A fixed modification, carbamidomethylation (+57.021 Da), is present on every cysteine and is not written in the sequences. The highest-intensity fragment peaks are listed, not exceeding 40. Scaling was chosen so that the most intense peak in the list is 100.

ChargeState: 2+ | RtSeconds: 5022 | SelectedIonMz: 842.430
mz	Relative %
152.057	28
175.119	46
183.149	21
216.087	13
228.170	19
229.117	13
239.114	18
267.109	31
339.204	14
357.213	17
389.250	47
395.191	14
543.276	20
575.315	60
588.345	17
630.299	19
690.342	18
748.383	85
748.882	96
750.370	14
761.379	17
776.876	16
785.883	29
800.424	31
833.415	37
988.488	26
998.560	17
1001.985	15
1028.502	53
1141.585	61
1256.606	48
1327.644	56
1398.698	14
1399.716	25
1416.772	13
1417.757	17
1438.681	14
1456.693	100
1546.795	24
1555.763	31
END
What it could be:
1) KVEADLD[Dehydrated]GLADADTIR, strong, 85%
PTMs: dehydration on D7
Chemical formula: C71H118N20O27
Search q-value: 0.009
Protein match: Aldolase (SPO1886, Q5LS82)
Location: 71-86
Protein's organism: Ruegeria pomeroyi
Observed mass: 1682.845 Da
Order not shown by the fragments: D7-L9, A12-D13, T14-I15
Fragment assignments: 175.119 y(1); 389.250 y(3); 575.315 y(5); 690.342 y(6); 761.379 y(7); 1028.502 y(10); 1141.585 y(11); 1256.606 y(12); 1327.644 y(13); 1456.693 y(14); 1555.763 y(15); 228.170 b(2); 357.213 b(3); 543.276 b(5); 1438.681 y(14)-H2O; 339.204 b(3)-H2O; 229.117 internal VE

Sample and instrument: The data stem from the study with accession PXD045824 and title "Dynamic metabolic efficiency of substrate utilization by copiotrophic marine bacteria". The study covers Alteromonas macleodii and Ruegeria pomeroyi DSS-3. The sample: strain: DSS-3; material: cells; medium: glucose + acetate. The peptides come from proteins digested with trypsin. Instrument | Orbitrap Fusion.